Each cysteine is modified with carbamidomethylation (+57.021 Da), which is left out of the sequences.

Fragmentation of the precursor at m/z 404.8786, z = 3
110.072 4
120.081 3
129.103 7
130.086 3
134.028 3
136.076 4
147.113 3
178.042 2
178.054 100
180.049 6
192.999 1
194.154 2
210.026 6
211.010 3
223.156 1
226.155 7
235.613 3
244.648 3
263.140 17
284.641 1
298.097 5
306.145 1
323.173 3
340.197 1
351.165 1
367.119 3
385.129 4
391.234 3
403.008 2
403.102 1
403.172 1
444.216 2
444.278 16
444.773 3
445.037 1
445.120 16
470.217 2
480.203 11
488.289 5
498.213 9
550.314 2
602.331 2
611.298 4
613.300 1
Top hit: CHSIINPKPF
Probability: 0.99
Chemical formula: C55H85N15O14S; Monoisotopic mass: 1211.6121 Da; Precursor mass error: +1.5 ppm; Intensity explained: 28%; Bonds covered: 7 of 9; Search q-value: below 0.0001; Protein match: Mucin-5B (MUC5B, Q9HC84); Species: Homo sapiens; Measured neutral mass: 1211.614 Da; Specificity: one end was not made by the enzyme
Peak identities:
| m/z | ion |
|---|---|
| 263.14 | y2 |
| 480.20 | b4-H2O |
| 498.21 | b4 |
| 298.10 | b2 |
| 488.29 | y4 |
| 110.07 | imm. H |
| 611.30 | b5 |
| 385.13 | b3 |
| 244.65 | y4++ |
| 367.12 | b3-H2O |
| 120.08 | imm. F |
| 391.23 | y3 |
| 602.33 | y5 |
| 470.22 | a4 |
| 340.20 | internal NPK |

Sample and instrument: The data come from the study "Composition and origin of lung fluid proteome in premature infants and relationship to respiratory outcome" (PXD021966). The analysed material came from Homo sapiens. Experimental condition: material: tracheal aspirate; clinical group: intubated premature infant with lung injury. Proteolysis was carried out with trypsin. Spectra were recorded on Q Exactive using HCD fragmentation.